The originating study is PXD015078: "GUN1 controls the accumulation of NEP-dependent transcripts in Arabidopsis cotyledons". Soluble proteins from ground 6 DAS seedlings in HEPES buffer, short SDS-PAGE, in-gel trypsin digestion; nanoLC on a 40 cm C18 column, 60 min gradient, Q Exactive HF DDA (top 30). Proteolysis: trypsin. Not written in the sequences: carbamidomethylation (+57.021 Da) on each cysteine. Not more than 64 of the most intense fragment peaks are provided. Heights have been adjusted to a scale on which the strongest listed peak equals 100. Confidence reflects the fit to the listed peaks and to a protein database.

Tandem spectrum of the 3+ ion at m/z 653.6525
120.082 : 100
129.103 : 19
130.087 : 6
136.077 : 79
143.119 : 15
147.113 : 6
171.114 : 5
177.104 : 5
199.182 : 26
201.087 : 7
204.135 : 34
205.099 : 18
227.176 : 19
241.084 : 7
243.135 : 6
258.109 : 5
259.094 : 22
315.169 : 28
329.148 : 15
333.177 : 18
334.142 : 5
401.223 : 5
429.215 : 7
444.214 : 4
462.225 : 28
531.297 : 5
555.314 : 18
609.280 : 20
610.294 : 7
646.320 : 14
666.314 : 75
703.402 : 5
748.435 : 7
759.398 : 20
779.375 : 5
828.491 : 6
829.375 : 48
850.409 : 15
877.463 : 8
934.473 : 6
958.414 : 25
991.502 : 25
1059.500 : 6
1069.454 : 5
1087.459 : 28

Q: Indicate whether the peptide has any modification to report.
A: Modifications to report: none.

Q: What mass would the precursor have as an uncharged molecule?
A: Neutral mass = 3 × (m/z − 1.00728) = 1957.936 Da.

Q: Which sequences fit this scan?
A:
#1 ILAEQFGIEEYGFEEGK, probability 0.99

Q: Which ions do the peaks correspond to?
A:
120.082: imm F
136.077: imm Y
666.314: y6
829.375: y7
204.135: y2
462.225: y4
1087.459: y9
315.169: y3-H2O
199.182: a2
958.414: y8
259.094: int(EE)
759.398: b7
609.280: y5
227.176: b2
129.103: y1-H2O
205.099: int(FG)
555.314: b5
333.177: y3
329.148: int(AEQ)
143.119: int(GI-CO)
201.087: int(AE)
241.084: int(EE-H2O)
147.113: y1
243.135: int(IE)
130.087: y1-NH3
258.109: int(EQ)
1069.454: y9-H2O
334.142: int(GFE)
177.104: int(FG-CO)
171.114: int(GI)
444.214: y4-H2O

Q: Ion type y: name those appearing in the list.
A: y1, y2, y3, y4, y5, y6, y7, y8 and y9.

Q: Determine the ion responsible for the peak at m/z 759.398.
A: It is b7 at m/z 759.398: the first 7 residues (ILAEQFG), charge 1+.

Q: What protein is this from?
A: 3-oxo-Delta(4,5)-steroid 5-beta-reductase (VEP1, Q9STX2), residues 289 to 305 (shared; other genes: 2).

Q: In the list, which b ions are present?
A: b2, b5 and b7.